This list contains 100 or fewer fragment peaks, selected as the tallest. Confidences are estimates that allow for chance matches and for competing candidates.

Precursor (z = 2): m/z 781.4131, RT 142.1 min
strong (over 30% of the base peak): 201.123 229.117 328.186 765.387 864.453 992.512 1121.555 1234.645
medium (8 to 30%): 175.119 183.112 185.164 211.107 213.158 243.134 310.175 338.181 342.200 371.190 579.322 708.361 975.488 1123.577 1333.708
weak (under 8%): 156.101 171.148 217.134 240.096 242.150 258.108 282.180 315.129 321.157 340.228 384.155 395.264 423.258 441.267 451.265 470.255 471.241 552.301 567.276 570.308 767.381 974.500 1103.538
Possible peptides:
1) EVVLEQVGEQLYR | 99%
PTMs: none; Formula: C69H112N18O23; Calculated monoisotopic mass: 1560.8148 Da; Precursor mass error: -2.0 ppm; Share of listed intensity explained: 93%; Bond coverage: 11 of 12; Protein's organism: Pseudomonas aeruginosa
Assignments:
  765.387 y6
  229.117 b2
  1121.555 y9
  201.123 a2
  1234.645 y10
  992.512 y8
  864.453 y7
  328.186 b3
  1333.708 y11
  310.175 b3-H2O
  579.322 y4
  243.134 internal LE
  338.181 y2
  175.119 y1
  975.488 y8-NH3
  371.190 internal LEQ
  211.107 b2-H2O
  342.200 internal VLE
  185.164 internal VL-CO
  708.361 y5
  213.158 internal VL
  552.301 b5-H2O
  1103.538 y9-H2O
  423.258 b4-H2O
  451.265 y3
  240.096 internal EQ-H2O
  258.108 internal EQ
  974.500 y8-H2O
  441.267 b4
  570.308 b5
  315.129 internal GEQ
  242.150 internal QL
  321.157 y2-NH3

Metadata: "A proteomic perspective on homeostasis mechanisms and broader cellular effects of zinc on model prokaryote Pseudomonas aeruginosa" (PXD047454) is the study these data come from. The biological material was derived from Pseudomonas aeruginosa PAO1. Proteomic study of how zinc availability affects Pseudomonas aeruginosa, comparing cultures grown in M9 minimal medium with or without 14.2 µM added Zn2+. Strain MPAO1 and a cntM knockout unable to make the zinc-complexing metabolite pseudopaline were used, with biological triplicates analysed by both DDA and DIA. Sample conditions: material: cells; medium: M9 minimal medium; time: 16 h (mid-log phase). The digest was prepared with trypsin. MS/MS acquired on Q Exactive.